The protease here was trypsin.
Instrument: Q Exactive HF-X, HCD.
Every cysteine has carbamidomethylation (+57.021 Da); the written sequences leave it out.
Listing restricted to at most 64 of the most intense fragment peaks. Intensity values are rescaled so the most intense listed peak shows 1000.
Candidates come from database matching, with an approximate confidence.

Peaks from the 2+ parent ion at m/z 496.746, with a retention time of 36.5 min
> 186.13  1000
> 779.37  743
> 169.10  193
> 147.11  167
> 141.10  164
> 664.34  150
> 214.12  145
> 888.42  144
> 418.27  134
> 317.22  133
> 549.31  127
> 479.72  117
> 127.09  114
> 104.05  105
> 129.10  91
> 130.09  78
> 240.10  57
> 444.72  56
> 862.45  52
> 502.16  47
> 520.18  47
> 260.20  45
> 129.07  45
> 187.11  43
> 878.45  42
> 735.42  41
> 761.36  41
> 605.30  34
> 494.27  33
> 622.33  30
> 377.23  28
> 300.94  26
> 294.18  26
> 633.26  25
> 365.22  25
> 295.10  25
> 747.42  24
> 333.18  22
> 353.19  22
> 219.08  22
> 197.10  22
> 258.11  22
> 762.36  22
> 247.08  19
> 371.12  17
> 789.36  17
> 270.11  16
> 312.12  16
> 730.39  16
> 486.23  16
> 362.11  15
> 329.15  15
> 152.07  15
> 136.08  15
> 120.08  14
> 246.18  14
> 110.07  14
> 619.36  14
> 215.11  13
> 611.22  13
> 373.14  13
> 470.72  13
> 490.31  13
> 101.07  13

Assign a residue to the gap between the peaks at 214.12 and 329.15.
A difference of 115.03 is observed; it matches aspartate (D), residue mass 115.03.

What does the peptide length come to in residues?
Residue count: 9.

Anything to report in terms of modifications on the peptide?
No.

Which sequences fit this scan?
NVDDMTGLK
Conf.: 99%

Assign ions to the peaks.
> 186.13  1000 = a2
> 779.37  743 = y7
> 169.10  193 = unknown
> 147.11  167 = y1
> 141.10  164 = unknown
> 664.34  150 = y6
> 214.12  145 = b2
> 888.42  144 = unknown
> 418.27  134 = y4
> 317.22  133 = y3
> 549.31  127 = y5
> 479.72  117 = unknown
> 127.09  114 = unknown
> 104.05  105 = imm M
> 129.10  91 = y1-H2O
> 130.09  78 = y1-NH3
> 240.10  57 = unknown
> 444.72  56 = unknown
> 862.45  52 = unknown
> 502.16  47 = unknown
> 520.18  47 = unknown
> 260.20  45 = y2
> 129.07  45 = unknown
> 187.11  43 = int(VD-CO)
> 878.45  42 = y8
> 735.42  41 = unknown
> 761.36  41 = y7-H2O
> 605.30  34 = unknown
> 494.27  33 = unknown
> 622.33  30 = unknown
> 377.23  28 = unknown
> 300.94  26 = unknown
> 294.18  26 = unknown
> 633.26  25 = unknown
> 365.22  25 = unknown
> 295.10  25 = unknown
> 747.42  24 = unknown
> 333.18  22 = unknown
> 353.19  22 = unknown
> 219.08  22 = unknown
> 197.10  22 = b2-NH3
> 258.11  22 = unknown
> 762.36  22 = unknown
> 247.08  19 = unknown
> 371.12  17 = unknown
> 789.36  17 = unknown
> 270.11  16 = unknown
> 312.12  16 = b3-NH3
> 730.39  16 = unknown
> 486.23  16 = unknown
> 362.11  15 = int(DDM)
> 329.15  15 = b3
> 152.07  15 = unknown
> 136.08  15 = unknown
> 120.08  14 = unknown
> 246.18  14 = unknown
> 110.07  14 = unknown
> 619.36  14 = unknown
> 215.11  13 = int(VD)
> 611.22  13 = unknown
> 373.14  13 = unknown
> 470.72  13 = unknown
> 490.31  13 = unknown
> 101.07  13 = unknown
Further peaks fit a co-eluting peptide: MDQEIMVK, charge 2, m/z 497.25; its peaks: y2 at 246.18 | b2 at 247.08 | y3 at 377.23 | y4 at 490.31 | y5 at 619.36 | y6 at 747.42 | y7 at 862.45